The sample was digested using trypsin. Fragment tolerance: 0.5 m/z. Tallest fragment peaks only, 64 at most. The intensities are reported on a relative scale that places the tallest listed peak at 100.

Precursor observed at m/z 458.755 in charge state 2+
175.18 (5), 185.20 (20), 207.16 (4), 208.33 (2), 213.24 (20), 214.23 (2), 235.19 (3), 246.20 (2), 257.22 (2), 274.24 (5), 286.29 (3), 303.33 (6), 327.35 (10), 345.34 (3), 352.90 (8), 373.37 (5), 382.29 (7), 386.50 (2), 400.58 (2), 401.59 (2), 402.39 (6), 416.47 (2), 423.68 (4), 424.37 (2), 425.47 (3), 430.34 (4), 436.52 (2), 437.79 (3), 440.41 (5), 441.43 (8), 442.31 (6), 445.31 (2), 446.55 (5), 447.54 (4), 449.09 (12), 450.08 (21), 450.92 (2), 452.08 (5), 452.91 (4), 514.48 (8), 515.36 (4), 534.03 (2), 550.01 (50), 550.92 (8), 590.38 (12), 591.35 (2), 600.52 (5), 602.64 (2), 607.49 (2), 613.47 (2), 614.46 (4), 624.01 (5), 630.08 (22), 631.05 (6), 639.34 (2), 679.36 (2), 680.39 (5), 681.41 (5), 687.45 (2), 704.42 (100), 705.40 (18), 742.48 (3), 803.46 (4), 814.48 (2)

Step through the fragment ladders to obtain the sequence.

The precursor, m/z 458.755 with charge state 2+, has neutral mass 915.495 Da.

For the y series, read from the C-terminus and start from water plus a proton (19.018):
y1 175.18: +156.16 = R
y2 303.33: +128.15 = K/Q
y3 402.39: +99.06 = V
y5 590.38: +187.99 = possibly G + M, or S + T
y6 704.42: +114.04 = N
y7 803.46: +99.04 = V
From the last y ion up to MH+: 113.04 = L/I

b ladder from the N-terminus, baseline proton = 1.007:
b2 213.24: +212.23 = possibly D + P, or L/I + V
b3 327.35: +114.11 = N
b ion 614.46: +287.11 = possibly M + R, or T + W
b ion 742.48: +128.02 = K/Q
Difference between MH+ less water and the last b ion: 156.01 = R

Sequence with mass gaps: LVN[gap 187.99]V(K/Q)R. Any L could be I.

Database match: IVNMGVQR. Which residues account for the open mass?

MG weighs 188.062, for the gap of 187.99.
Whole peptide: calculated 915.496 Da, measured 915.495.

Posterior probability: 99%
Annotated peaks: 175.18 y(1), 185.20 a(2), 213.24 b(2), 286.29 y(2)-NH3, 303.33 y(2), 327.35 b(3), 402.39 y(3), 430.34 a(4), 440.41 b(4)-H2O, 450.08 parent-H2O++, 590.38 y(5), 591.35 y(5) 13C, 614.46 b(6), 687.45 y(6)-NH3, 704.42 y(6), 705.40 y(6) 13C, 742.48 b(7), 803.46 y(7)